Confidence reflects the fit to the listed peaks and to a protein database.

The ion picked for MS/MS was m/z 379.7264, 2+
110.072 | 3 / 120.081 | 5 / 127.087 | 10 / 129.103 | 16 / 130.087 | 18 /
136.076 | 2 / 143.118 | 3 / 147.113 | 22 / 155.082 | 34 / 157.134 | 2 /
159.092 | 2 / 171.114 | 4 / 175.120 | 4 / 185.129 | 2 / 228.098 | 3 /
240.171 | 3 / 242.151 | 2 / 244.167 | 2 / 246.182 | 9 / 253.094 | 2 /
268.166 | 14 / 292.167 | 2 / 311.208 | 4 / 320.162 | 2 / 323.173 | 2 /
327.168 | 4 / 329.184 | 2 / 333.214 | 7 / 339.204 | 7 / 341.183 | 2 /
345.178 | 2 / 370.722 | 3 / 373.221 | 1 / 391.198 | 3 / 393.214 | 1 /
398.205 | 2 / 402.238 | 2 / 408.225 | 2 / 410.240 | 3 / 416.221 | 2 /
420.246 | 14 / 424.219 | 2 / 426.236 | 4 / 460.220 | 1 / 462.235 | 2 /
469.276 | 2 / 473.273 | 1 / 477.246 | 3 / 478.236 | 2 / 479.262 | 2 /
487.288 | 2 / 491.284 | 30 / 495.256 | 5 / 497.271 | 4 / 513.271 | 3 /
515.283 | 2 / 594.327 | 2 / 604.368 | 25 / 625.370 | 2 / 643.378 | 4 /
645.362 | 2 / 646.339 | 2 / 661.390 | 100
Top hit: PGLASSVK
Reliability: 99%
Other contenders: none
Modifications: none; Precursor error: +6.4 ppm; Source protein: Probable ATP-dependent RNA helicase DDX28 (DDX28, Q9NUL7); Protein positions: 526-533; Taxon: Homo sapiens; Order taken from the database: none
Annotated peaks: 127.087 a2 | 129.103 y1-H2O | 130.087 y1-NH3 | 143.118 int. GL-CO | 147.113 y1 | 155.082 b2 | 157.134 int. LA-CO | 171.114 int. GL | 185.129 int. LA | 240.171 a3 | 242.151 int. GLA | 246.182 y2 | 268.166 b3 | 311.208 a4 | 329.184 int. GLAS | 333.214 y3 | 339.204 b4 | 345.178 int. ASSV | 370.722 precursor-H2O(2+) | 402.238 y4-H2O | 408.225 b5-H2O | 420.246 y4 | 426.236 b5 | 473.273 y5-H2O | 491.284 y5 | 495.256 b6-H2O | 513.271 b6 | 594.327 b7-H2O | 604.368 y6 | 643.378 y7-H2O | 661.390 y7

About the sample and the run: The sample was taken from Homo sapiens. Method used for fragmentation: HCD.